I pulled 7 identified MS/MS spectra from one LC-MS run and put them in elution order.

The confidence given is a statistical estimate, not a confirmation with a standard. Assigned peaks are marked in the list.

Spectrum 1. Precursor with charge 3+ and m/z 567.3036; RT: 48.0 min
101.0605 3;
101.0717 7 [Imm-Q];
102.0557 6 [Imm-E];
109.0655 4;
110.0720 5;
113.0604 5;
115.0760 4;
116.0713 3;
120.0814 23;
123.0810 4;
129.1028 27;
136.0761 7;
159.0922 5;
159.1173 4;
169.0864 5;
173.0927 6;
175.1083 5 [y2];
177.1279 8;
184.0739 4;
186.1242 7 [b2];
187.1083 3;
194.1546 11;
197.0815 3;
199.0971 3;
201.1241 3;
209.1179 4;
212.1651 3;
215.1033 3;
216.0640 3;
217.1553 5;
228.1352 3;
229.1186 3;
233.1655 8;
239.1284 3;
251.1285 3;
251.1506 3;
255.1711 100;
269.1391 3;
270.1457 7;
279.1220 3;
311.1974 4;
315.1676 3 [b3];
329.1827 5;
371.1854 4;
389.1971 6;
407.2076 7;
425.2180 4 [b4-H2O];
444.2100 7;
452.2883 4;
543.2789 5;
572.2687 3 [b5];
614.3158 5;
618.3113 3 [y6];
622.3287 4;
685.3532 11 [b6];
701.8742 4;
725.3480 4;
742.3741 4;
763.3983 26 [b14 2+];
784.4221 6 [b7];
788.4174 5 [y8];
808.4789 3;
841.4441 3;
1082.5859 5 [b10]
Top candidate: GKEQELVQAVKAEDVG 0.99
Modifications: none
Precursor mass error: +6.0 ppm
Matched intensity: 20%
Protein: Caskin-1 (Caskin1, Q6P9K8)
Species: Mus musculus
Precursor neutral mass: 1698.889 Da
Residues whose order the peaks leave open: G1-K2, Q4-E5, A9-V10, K11-D14, V15-G16

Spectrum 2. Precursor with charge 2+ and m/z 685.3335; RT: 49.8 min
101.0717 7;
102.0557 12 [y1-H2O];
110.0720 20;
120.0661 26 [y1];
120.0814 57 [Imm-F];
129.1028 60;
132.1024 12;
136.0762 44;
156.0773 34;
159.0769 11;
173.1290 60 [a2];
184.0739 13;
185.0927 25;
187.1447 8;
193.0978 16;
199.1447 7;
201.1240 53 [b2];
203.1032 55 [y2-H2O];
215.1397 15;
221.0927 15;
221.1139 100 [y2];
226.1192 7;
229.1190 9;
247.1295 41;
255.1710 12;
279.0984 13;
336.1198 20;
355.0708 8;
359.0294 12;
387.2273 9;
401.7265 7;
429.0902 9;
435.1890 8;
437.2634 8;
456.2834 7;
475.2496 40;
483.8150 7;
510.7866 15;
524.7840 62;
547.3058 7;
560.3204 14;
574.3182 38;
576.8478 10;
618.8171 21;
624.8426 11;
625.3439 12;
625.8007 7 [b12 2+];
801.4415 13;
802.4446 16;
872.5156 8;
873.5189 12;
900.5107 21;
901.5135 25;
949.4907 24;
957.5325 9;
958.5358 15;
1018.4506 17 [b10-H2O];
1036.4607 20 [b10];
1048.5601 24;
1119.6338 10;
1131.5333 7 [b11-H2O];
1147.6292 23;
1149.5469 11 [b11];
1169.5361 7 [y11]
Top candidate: SLFDKDGDGTITT 0.90
Modifications: none
Precursor mass error: +8.4 ppm
Matched intensity: 33%
Precursor neutral mass: 1368.652 Da
Residues whose order the peaks leave open: S1-L2, F3-T10

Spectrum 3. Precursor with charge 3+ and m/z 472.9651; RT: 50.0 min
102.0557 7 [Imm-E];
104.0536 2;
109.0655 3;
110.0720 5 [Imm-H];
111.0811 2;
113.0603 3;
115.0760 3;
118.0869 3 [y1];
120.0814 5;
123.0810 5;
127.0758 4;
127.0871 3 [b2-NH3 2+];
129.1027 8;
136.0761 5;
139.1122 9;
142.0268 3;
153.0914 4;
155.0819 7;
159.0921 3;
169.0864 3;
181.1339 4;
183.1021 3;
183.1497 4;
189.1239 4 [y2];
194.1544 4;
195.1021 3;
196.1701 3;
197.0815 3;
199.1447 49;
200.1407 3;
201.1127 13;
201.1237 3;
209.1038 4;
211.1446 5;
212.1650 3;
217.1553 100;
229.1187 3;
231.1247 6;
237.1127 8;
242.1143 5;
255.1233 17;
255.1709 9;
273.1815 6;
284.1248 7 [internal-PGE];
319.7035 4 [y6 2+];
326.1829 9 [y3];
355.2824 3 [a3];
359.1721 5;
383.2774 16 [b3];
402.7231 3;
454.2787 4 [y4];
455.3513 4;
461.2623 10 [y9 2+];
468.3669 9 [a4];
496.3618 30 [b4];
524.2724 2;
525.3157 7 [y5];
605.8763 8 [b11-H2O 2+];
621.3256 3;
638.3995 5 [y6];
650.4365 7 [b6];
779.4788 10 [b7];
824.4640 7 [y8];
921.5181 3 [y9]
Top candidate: RLLLPGELAKHAV 0.99
Modifications: none
Precursor mass error: +8.6 ppm
Matched intensity: 32%
Precursor neutral mass: 1415.873 Da
Residues whose order the peaks leave open: R1-L3

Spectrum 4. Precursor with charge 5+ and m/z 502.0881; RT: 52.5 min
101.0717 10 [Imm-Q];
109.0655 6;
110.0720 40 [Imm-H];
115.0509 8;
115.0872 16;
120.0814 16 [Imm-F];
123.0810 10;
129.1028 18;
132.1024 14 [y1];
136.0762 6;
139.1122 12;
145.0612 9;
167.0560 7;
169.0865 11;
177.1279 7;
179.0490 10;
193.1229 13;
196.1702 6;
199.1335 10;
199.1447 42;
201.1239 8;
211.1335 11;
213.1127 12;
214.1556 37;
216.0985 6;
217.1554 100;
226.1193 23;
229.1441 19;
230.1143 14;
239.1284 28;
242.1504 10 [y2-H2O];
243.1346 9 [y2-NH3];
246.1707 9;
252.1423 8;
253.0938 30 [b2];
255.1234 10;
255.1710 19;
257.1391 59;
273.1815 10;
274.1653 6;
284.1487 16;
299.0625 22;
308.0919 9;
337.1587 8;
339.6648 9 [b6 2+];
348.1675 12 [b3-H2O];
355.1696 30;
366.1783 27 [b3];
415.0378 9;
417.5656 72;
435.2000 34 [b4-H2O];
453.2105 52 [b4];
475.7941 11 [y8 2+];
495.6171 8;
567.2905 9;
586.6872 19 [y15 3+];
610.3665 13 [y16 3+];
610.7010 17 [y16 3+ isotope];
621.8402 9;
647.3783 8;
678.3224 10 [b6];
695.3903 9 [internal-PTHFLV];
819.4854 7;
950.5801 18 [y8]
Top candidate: HDISPQAPTHFLVIPKKHISQI 0.90
Modifications: none
Precursor mass error: +7.4 ppm
Matched intensity: 31%
Protein: Adenosine 5'-monophosphoramidase HINT1 (Hint1, P70349)
Species: Mus musculus
Precursor neutral mass: 2505.404 Da
Residues whose order the peaks leave open: H1-D2, P5-Q6, P8-I14, P15-Q21

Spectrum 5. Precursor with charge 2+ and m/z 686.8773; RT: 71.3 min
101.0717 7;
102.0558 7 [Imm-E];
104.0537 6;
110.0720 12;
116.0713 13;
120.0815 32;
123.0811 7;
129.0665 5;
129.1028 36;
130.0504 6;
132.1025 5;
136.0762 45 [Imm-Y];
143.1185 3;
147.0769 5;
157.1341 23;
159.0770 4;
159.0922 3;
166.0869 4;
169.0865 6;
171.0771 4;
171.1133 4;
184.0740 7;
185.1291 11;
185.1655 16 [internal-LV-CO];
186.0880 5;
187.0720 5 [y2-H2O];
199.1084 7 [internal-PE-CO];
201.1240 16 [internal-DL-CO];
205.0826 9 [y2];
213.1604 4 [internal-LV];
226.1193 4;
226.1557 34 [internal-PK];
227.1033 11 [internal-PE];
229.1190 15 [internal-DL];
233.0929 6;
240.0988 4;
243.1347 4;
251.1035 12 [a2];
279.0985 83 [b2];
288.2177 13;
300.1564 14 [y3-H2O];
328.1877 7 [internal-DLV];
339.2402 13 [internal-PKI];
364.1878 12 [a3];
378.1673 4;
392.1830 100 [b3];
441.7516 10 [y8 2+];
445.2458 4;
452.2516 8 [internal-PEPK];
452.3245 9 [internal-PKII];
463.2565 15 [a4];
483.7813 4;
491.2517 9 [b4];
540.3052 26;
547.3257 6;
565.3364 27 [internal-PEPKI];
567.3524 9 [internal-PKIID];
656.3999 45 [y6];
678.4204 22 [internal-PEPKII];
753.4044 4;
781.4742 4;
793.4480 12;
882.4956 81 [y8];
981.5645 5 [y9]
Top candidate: YDLVPEPKIIDA 0.90
Modifications: none
Precursor mass error: +8.3 ppm
Matched intensity: 68%
Protein: Cytochrome c oxidase subunit 5A, mitochondrial (Cox5a, P12787)
Species: Mus musculus
Precursor neutral mass: 1371.740 Da
Residues whose order the peaks leave open: Y1-D2, P5-E6, P7-I10, D11-A12

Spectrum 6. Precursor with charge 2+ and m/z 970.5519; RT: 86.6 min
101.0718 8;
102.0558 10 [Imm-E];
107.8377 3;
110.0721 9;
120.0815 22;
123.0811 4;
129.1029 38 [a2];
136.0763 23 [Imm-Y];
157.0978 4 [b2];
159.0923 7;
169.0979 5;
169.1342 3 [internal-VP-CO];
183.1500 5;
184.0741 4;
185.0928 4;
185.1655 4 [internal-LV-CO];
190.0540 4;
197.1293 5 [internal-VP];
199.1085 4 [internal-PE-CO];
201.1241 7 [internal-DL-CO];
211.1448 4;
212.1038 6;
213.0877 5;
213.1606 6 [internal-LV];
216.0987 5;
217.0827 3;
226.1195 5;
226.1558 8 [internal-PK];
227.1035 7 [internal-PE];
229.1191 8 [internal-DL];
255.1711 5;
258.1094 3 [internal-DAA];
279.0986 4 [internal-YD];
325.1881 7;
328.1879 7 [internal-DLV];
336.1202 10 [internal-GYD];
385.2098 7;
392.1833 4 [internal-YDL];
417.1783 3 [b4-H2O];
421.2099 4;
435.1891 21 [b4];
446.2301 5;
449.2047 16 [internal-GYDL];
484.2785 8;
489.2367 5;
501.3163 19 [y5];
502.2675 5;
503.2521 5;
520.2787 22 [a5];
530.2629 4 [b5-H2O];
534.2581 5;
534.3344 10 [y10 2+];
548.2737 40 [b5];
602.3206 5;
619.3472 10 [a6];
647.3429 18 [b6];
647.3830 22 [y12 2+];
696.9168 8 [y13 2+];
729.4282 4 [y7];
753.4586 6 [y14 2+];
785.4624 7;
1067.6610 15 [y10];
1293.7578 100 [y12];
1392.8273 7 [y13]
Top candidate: VGYDLVPEPKIIDAALRA 0.90
Modifications: none
Precursor mass error: +5.9 ppm
Matched intensity: 74%
Protein: Cytochrome c oxidase subunit 5A, mitochondrial (Cox5a, P12787)
Species: Mus musculus
Precursor neutral mass: 1939.089 Da
Residues whose order the peaks leave open: V1-G2, Y3-D4, P7-E8, P9-I11, I12-D13, A14-A18

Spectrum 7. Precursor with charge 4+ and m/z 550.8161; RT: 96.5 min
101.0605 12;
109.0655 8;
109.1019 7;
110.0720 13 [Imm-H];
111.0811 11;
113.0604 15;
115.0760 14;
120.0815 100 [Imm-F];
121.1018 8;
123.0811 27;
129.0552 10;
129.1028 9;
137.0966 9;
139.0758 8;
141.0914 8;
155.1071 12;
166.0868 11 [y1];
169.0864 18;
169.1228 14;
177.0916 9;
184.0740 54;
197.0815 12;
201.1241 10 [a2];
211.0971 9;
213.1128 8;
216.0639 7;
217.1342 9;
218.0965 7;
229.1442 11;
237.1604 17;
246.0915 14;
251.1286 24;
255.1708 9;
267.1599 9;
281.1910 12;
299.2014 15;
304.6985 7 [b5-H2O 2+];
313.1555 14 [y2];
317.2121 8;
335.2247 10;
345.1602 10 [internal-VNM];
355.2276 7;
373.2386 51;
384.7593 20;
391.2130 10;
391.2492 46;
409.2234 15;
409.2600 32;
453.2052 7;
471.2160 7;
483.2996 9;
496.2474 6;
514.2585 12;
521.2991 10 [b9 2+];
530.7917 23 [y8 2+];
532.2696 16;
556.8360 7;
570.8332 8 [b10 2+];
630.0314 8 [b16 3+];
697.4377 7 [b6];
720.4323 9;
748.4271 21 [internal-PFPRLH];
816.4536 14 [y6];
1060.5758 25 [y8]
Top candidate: DLRKLAVNMVPFPRLHFF 0.90
Modifications: none
Precursor mass error: +9.7 ppm
Matched intensity: 29%
Precursor neutral mass: 2199.235 Da
Residues whose order the peaks leave open: D1-A6, V7-M9, P11-F12, P13-H16

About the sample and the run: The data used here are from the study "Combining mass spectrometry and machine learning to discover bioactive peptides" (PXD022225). The biological material was derived from Mus musculus. Heat-stabilized tissue extracted with 0.5% acetic acid or 6 M urea, 10 kDa MWCO filtration, C8 StageTips, no reduction/alkylation; nano-LC C18 160 min gradient on Q Exactive/QE HF, top6 HCD DDA. Experimental condition: material: brain; strain: C57BL/KS; genotype: Lepr db/+; health: lean control; time: age 15 weeks. Note that the peptides were measured with no protease digestion. Fragmentation = HCD.